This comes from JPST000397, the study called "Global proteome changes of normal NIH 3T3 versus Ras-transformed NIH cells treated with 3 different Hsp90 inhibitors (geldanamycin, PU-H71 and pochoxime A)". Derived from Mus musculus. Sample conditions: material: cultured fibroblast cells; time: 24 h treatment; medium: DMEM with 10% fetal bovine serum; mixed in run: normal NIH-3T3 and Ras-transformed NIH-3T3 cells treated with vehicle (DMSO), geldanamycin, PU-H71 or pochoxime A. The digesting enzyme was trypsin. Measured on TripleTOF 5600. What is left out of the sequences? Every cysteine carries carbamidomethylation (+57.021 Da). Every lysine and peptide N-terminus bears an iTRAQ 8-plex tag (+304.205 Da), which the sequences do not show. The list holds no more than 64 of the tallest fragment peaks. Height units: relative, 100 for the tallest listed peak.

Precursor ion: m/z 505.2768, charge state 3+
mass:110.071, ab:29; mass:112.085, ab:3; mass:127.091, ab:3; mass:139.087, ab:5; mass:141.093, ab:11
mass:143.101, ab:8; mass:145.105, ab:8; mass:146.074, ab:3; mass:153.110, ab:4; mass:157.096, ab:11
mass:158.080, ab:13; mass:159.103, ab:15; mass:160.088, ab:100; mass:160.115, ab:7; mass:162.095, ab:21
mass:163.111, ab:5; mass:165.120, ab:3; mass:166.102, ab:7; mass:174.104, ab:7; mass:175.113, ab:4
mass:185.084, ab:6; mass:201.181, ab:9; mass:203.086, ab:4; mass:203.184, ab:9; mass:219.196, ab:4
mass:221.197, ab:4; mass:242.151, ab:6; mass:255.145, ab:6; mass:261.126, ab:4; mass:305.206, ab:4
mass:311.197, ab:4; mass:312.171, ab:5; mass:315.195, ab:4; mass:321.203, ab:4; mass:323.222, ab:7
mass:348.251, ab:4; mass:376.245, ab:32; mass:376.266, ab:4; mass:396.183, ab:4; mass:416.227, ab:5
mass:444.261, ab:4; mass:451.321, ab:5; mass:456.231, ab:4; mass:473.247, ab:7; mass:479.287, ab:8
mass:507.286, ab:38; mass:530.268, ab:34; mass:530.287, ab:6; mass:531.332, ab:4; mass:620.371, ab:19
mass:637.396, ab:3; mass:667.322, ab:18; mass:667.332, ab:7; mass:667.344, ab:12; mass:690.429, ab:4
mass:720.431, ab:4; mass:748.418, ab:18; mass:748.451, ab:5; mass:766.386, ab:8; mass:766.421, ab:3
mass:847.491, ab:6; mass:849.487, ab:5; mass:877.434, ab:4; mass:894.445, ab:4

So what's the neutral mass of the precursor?
1512.809 Da. Working: subtract the proton mass 1.00728 from the m/z, then multiply by 3.

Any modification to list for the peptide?
No.

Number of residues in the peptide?
It contains 12 residues.

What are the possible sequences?
AMLQVHGGSGPR (high)

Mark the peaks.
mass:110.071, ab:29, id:imm. H; mass:112.085, ab:3, id:imm. R-17; mass:127.091, ab:3, id:unassigned; mass:139.087, ab:5, id:unassigned; mass:141.093, ab:11, id:unassigned
mass:143.101, ab:8, id:unassigned; mass:145.105, ab:8, id:unassigned; mass:146.074, ab:3, id:unassigned; mass:153.110, ab:4, id:unassigned; mass:157.096, ab:11, id:unassigned
mass:158.080, ab:13, id:unassigned; mass:159.103, ab:15, id:unassigned; mass:160.088, ab:100, id:unassigned; mass:160.115, ab:7, id:unassigned; mass:162.095, ab:21, id:unassigned
mass:163.111, ab:5, id:unassigned; mass:165.120, ab:3, id:unassigned; mass:166.102, ab:7, id:unassigned; mass:174.104, ab:7, id:unassigned; mass:175.113, ab:4, id:unassigned
mass:185.084, ab:6, id:unassigned; mass:201.181, ab:9, id:unassigned; mass:203.086, ab:4, id:unassigned; mass:203.184, ab:9, id:unassigned; mass:219.196, ab:4, id:unassigned
mass:221.197, ab:4, id:unassigned; mass:242.151, ab:6, id:unassigned; mass:255.145, ab:6, id:y2-17; mass:261.126, ab:4, id:unassigned; mass:305.206, ab:4, id:unassigned
mass:311.197, ab:4, id:unassigned; mass:312.171, ab:5, id:y3-17; mass:315.195, ab:4, id:unassigned; mass:321.203, ab:4, id:unassigned; mass:323.222, ab:7, id:unassigned
mass:348.251, ab:4, id:a1; mass:376.245, ab:32, id:b1; mass:376.266, ab:4, id:unassigned; mass:396.183, ab:4, id:unassigned; mass:416.227, ab:5, id:y4
mass:444.261, ab:4, id:unassigned; mass:451.321, ab:5, id:unassigned; mass:456.231, ab:4, id:unassigned; mass:473.247, ab:7, id:y5; mass:479.287, ab:8, id:a2
mass:507.286, ab:38, id:b2; mass:530.268, ab:34, id:y6; mass:530.287, ab:6, id:unassigned; mass:531.332, ab:4, id:unassigned; mass:620.371, ab:19, id:b3
mass:637.396, ab:3, id:unassigned; mass:667.322, ab:18, id:unassigned; mass:667.332, ab:7, id:y7; mass:667.344, ab:12, id:unassigned; mass:690.429, ab:4, id:unassigned
mass:720.431, ab:4, id:a4; mass:748.418, ab:18, id:b4; mass:748.451, ab:5, id:unassigned; mass:766.386, ab:8, id:y8; mass:766.421, ab:3, id:unassigned
mass:847.491, ab:6, id:b5; mass:849.487, ab:5, id:unassigned; mass:877.434, ab:4, id:y9-17; mass:894.445, ab:4, id:y9

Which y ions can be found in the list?
y4, y5, y6, y7, y8 and y9.

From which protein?
Basement membrane-specific heparan sulfate proteoglycan core protein (Hspg2, Q05793), residues 1945 to 1956.

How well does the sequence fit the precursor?
With a calculated m/z of 505.2785, the error comes to -3.4 ppm.